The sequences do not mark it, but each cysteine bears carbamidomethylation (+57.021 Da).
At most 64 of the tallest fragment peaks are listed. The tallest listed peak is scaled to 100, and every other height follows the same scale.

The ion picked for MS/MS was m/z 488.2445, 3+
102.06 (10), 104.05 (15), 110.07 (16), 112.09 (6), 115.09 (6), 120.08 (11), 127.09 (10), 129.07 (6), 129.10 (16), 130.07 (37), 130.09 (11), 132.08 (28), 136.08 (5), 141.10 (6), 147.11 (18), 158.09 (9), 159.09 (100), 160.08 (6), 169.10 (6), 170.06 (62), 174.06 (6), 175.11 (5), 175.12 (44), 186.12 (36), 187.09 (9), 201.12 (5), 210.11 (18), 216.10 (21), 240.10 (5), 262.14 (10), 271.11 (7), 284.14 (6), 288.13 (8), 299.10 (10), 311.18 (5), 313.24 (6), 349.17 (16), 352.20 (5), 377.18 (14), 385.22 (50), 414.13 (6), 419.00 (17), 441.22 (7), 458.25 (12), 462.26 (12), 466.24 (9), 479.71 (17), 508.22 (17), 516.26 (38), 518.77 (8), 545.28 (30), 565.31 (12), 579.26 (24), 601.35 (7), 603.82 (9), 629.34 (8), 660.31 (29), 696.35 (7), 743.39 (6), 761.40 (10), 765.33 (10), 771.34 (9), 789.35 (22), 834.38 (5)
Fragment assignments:
* 147.11 = y(1) +K
* 262.14 = y(2) +D
* 349.17 = y(3) +S
* 462.26 = y(4) +L
* 834.38 = y(7) +NEE
* 385.22 = b(3) +RLD
* 516.26 = b(4) +M
* 629.34 = b(5) +L
* 743.39 = b(6) +N
* 129.10 = y(1)-H2O
* 130.09 = y(1)-NH3
* 127.09 = b(2)-NH3(2+)
* 601.35 = a(5)
* 102.06 = imm(E)
* 104.05 = imm(M)
* 112.09 = imm(R-NH3)
ID: RLDMLNEELSDK, 0.99
PTMs: none; Theoretical neutral mass: 1461.7133 Da; Precursor error: -1.1 ppm; Matched intensity: 24%; Measured neutral mass: 1461.712 Da

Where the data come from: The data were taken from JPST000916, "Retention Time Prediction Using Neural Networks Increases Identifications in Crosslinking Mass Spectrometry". The sample originates from Escherichia coli. The study develops a neural network (xiRT) to predict chromatographic retention times of crosslinked peptides and uses them to rescore crosslink identifications. Data come from a DSS-crosslinked E. coli lysate separated by SEC, SCX, hSAX and reversed-phase chromatography, and from a crosslinked Fanconi anaemia monoubiquitin ligase complex separated by SCX and reversed phase. Experimental condition: strain: K-12 BW25113; material: cell lysate (soluble high molecular weight proteome); treatment: crosslinked with disuccinimidyl suberate; extract: SEC fractions pooled, SCX and hSAX fractionation; fraction: SCX 18, hSAX 10. Proteins were subjected to digestion with trypsin. The spectra were recorded on Q Exactive.